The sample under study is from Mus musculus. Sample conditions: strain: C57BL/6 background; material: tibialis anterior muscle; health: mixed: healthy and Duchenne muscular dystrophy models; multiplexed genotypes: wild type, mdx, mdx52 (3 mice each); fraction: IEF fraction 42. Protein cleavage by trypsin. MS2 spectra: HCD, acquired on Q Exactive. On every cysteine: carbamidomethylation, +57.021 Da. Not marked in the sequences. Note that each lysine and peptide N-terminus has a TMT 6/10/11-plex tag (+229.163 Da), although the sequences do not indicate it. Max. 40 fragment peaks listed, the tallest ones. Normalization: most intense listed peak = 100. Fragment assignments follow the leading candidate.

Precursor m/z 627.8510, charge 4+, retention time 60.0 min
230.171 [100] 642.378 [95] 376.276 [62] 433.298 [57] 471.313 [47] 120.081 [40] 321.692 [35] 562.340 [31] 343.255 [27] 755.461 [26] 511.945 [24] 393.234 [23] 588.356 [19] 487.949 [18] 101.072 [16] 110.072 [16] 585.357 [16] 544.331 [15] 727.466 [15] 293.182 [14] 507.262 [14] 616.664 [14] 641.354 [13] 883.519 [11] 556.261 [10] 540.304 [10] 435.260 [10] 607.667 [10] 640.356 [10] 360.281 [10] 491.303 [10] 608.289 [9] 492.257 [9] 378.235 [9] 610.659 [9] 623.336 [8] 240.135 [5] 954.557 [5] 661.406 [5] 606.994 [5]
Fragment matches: {"101.072": "imm Q", "230.171": "tag ion", "343.255": "b1", "376.276": "y1", "433.298": "y2", "471.313": "b2", "544.331": "y3-18", "556.261": "y8-17^2", "562.340": "y3", "585.357": "b3", "608.289": "y9^2", "642.378": "b4", "661.406": "y4", "727.466": "a5", "755.461": "b5", "883.519": "b6", "954.557": "b7"}
Best match: LQNGLQALLISDLSNVEGK + a calcium ion in place of two protons (+37.947 Da) (site open), 0.90
Precursor neutral mass: 2507.375 Da